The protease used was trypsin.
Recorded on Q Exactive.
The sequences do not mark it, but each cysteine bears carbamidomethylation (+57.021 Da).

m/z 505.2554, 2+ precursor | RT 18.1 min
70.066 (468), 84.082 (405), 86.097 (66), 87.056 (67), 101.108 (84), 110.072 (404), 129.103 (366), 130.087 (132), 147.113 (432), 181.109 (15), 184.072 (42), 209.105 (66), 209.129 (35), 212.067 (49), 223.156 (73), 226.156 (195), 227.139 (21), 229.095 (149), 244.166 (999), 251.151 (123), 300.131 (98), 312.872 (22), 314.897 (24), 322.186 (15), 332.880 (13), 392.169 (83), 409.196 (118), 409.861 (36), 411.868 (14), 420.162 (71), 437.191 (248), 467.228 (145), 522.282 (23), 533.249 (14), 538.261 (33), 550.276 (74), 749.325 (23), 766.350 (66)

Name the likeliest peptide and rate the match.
{"NNAHITDPK": "almost certain, 99%"}

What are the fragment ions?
[(70.066, "immonium P"), (84.082, "immonium K-17"), (86.097, "immonium L/I"), (87.056, "a1"), (101.108, "immonium K"), (110.072, "immonium H"), (129.103, "y1-18"), (130.087, "y1-17"), (147.113, "y1"), (181.109, "internal AH-28"), (209.105, "internal AH"), (212.067, "b2-17"), (223.156, "internal HI-28"), (226.156, "y2-18"), (227.139, "y2-17"), (229.095, "b2"), (244.166, "y2"), (251.151, "internal HI"), (300.131, "b3"), (322.186, "internal AHI"), (409.196, "a4"), (420.162, "b4-17"), (437.191, "b4"), (467.228, "internal HITD"), (522.282, "a5"), (533.249, "b5-17"), (550.276, "b5"), (749.325, "b7-17"), (766.350, "b7")]

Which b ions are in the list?
b2, b3, b4, b5 and b7.